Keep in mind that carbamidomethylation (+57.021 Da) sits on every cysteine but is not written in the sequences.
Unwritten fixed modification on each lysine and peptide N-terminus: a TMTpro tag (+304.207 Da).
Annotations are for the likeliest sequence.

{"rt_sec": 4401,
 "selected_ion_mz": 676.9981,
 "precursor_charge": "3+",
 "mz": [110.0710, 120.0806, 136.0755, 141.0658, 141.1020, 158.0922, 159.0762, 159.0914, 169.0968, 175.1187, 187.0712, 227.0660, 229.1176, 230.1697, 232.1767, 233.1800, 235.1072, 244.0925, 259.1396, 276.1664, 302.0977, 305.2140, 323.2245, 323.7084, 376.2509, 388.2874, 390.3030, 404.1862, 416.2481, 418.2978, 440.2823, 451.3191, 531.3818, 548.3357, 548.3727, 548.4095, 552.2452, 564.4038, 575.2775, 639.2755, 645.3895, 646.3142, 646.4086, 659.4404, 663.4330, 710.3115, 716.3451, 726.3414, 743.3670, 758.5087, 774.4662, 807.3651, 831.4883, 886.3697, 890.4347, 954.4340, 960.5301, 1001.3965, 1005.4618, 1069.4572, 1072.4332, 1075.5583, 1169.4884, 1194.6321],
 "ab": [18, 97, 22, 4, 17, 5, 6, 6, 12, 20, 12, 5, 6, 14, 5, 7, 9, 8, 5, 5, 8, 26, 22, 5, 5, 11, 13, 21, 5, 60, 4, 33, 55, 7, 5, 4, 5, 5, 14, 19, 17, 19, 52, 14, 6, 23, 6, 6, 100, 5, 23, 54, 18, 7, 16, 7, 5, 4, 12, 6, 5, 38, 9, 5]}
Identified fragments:
ion	m/z
immonium F	120.0806
int AS-H2O	141.0658
int PA-CO	141.1020
y1-NH3	158.0922
int AS	159.0762
int PA	169.0968
y1	175.1187
int GE	187.0712
int LD	229.1176
int DQ	244.0925
y2-NH3	259.1396
y2	276.1664
int GED	302.0977
whole tag	305.2140
a1	390.3030
y7^2+	404.1862
b1	418.2978
b2	531.3818
y4	552.2452
y5-CH4SO	575.2775
y5	639.2755
y6-CH4SO	646.3142
b3	646.4086
y6	710.3115
y7-CH4SO	743.3670
b4	774.4662
y7	807.3651
b5	831.4883
y8-CH4SO	890.4347
y8	954.4340
b6	960.5301
y9-CH4SO	1005.4618
y9	1069.4572
b7	1075.5583
Match: ILDQGEDFPASEM[Oxidation]TR
Match probability: 0.99
Modifications: oxidation on M13 | Molecular formula: C80[13C]7H138N20[15N]2O31S | Calculated mass: 2027.9795 Da | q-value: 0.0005 | Protein match: Endoplasmic reticulum resident protein 29 (ERP29, P30040) | Residues: 209-223 | Order not fixed by the main ion series: E12-M13

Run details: organism=Homo sapiens. Protein digestion was performed with trypsin. Spectra from Orbitrap Exploris 480, fragmentation method HCD.